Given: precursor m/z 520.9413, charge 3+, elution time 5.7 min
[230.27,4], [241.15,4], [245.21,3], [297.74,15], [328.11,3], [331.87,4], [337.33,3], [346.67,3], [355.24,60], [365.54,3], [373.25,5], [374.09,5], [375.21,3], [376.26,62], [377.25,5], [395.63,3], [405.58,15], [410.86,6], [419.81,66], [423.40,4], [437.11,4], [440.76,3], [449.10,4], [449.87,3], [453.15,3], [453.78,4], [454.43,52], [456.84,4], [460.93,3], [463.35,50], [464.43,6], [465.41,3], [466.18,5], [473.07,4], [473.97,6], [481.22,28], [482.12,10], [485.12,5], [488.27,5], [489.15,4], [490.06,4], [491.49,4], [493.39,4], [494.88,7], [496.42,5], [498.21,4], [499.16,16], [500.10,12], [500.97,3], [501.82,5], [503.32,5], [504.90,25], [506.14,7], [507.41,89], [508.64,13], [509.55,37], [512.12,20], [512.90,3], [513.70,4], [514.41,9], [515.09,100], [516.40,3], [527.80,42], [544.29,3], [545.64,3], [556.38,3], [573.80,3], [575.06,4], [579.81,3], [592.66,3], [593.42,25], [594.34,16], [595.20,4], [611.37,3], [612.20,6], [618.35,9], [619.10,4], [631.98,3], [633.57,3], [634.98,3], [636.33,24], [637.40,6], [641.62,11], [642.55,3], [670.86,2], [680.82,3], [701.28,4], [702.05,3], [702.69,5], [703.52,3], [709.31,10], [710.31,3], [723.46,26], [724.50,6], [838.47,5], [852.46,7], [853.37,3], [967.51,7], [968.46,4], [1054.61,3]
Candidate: [TMT6plex]-NHIDESEMK[TMT6plex]
Probability correct: 0.99
Error: +0.1 ppm
Explained intensity: 63%
Backbone bonds with an ion: 7 of 8
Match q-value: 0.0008
Protein match: Heat shock protein 105 kDa (HSPH1, Q92598)
Precursor neutral mass: 1559.802 Da
Cleavage: one end was not made by the enzyme
Peak annotations: 297.74 is b3²⁺; 355.24 is b4²⁺; 376.26 is y1; 377.25 is y1 13C; 419.81 is b5²⁺; 454.43 is b6-H2O²⁺; 463.35 is b6²⁺; 481.22 is b2; 482.12 is b2 13C; 507.41 is y2; 515.09 is p-H2O³⁺; 527.80 is b7²⁺; 593.42 is b8²⁺; 618.35 is y3-H2O; 636.33 is y3; 637.40 is y3 13C; 709.31 is b4; 710.31 is b4 13C; 723.46 is y4; 724.50 is y4 13C; 838.47 is b5; 852.46 is y5; 853.37 is y5 13C; 967.51 is y6; 968.46 is y6 13C

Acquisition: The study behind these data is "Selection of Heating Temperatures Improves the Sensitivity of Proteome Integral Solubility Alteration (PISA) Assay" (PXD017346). Sample: Homo sapiens. Conditions of this sample: material: cell line lysate. The sample was digested using trypsin. Spectra were acquired by CID fragmentation; the instrument was Orbitrap Fusion. Fragments were measured at unit resolution, so match them within 0.5 m/z.